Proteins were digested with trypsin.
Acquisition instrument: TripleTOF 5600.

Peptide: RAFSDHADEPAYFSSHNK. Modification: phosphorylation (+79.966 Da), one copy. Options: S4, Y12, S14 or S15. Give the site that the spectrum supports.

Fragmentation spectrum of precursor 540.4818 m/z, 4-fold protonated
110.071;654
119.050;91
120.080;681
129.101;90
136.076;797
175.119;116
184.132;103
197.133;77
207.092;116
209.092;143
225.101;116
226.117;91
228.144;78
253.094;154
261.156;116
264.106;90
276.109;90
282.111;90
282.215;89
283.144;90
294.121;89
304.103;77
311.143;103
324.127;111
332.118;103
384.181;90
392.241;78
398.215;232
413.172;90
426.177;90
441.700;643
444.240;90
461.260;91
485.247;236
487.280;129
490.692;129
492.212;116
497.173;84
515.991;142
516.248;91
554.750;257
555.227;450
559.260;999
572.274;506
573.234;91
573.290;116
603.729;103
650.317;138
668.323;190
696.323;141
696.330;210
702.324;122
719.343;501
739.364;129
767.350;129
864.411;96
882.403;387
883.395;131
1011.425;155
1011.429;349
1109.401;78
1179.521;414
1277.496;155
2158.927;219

Position of the modification: S4. Written out: RAFS[Phospho]DHADEPAYFSSHNK. The ions b8++ at 490.692, b10++ at 603.729 and b11 at 1277.496 fit S4 and not Y12. For y5 at 572.274, y6 at 719.343 and b11 at 1277.496, S4 gives a match and placement on S14 gives none. A modification at S4 accounts for y4 at 485.247, y5 at 572.274 and y6 at 719.343, whereas one at S15 does not.

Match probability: 99%
Peak identities: 110.071 -> imm. H | 120.080 -> imm. F | 129.101 -> y1-H2O | 136.076 -> imm. Y | 228.144 -> b2 | 253.094 -> internal DH | 261.156 -> y2 | 324.127 -> internal DHA | 384.181 -> b7-H3PO4++ | 398.215 -> y3 | 441.700 -> b8-H3PO4++ | 444.240 -> b4-H3PO4 | 485.247 -> y4 | 490.692 -> b8++ | 515.991 -> prec-H3PO4++++ | 554.750 -> b10-H3PO4++ | 559.260 -> b5-H3PO4 | 572.274 -> y5 | 603.729 -> b10++ | 696.323 -> b6-H3PO4 | 702.324 -> y6-NH3 | 719.343 -> y6 | 767.350 -> b7-H3PO4 | 864.411 -> y7-H2O | 882.403 -> y7 | 1011.429 -> b9-H3PO4 | 1109.401 -> b9 | 1179.521 -> y10 | 1277.496 -> b11